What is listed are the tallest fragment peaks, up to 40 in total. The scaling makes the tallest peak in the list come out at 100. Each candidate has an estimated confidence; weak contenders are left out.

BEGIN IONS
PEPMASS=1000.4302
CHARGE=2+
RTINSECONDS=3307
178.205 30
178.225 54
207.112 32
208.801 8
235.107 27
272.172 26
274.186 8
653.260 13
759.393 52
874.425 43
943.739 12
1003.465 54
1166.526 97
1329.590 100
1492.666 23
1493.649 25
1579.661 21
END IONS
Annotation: y2 = 272.172 | y6 = 759.393 | y7 = 874.425 | y8 = 1003.465 | y9 = 1166.526 | y10 = 1329.590 | y11 = 1492.666 | b2 = 235.107 | b6-H2O = 653.260 | a2 = 207.112
Best match: AYADSYYYEDGGMK[+114.0429]PR, very high, 99%
PTMs: a diglycine remnant of ubiquitin on K14; Molecular formula: C88H122N22O30S; Precursor error: +2.0 ppm; Bond coverage: 8 of 15; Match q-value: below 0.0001; Protein match: Coiled-coil domain-containing protein 50 (CCDC50, Q8IVM0); Precursor neutral mass: 1998.846 Da

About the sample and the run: The sample originates from Homo sapiens. Sample details: strain: HEK293T; material: cells; genotype: mysterin RING finger mutant (H4014N) overexpression; extract: K-ε-GG ubiquitin remnant peptide enrichment. The proteins had been digested by trypsin. Instrument: Orbitrap Fusion Lumos (fragmentation by HCD).